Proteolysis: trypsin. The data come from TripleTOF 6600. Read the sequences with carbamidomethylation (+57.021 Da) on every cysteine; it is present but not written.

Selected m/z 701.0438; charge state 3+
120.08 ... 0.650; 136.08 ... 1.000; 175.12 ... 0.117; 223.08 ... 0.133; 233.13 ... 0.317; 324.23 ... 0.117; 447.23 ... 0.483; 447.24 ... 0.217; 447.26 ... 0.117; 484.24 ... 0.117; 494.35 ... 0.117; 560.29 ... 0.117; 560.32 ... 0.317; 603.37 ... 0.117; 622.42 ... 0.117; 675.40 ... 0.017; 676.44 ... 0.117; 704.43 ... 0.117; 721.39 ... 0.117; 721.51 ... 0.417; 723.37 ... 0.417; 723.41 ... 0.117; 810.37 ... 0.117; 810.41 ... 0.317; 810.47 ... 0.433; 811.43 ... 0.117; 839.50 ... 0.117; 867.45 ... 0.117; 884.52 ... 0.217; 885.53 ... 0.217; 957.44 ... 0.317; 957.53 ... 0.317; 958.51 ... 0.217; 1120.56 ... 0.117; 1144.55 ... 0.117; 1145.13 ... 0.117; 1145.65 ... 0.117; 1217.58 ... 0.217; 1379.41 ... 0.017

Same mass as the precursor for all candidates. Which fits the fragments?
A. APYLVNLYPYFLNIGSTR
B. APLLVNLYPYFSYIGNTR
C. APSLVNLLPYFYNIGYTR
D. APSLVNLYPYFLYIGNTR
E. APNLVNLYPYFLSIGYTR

The peptide is APLLVNLYPYFSYIGNTR (B). Looking at matched b and y ions, we get 1 for A, 10 for B, 2 for C, 4 for D and 2 for E.

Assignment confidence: very strong, 99%
Ion assignments: 120.08 -> immonium F | 136.08 -> immonium Y | 175.12 -> y1 | 324.23 -> internal PLL | 447.23 -> y4 | 494.35 -> b5 | 560.32 -> y5 | 704.43 -> b7-NH3 | 723.37 -> y6 | 810.41 -> y7 | 884.52 -> b8 | 885.53 -> b8 isotope | 957.44 -> y8 | 958.51 -> y16-NH3++ | 1120.56 -> y9 | 1217.58 -> y10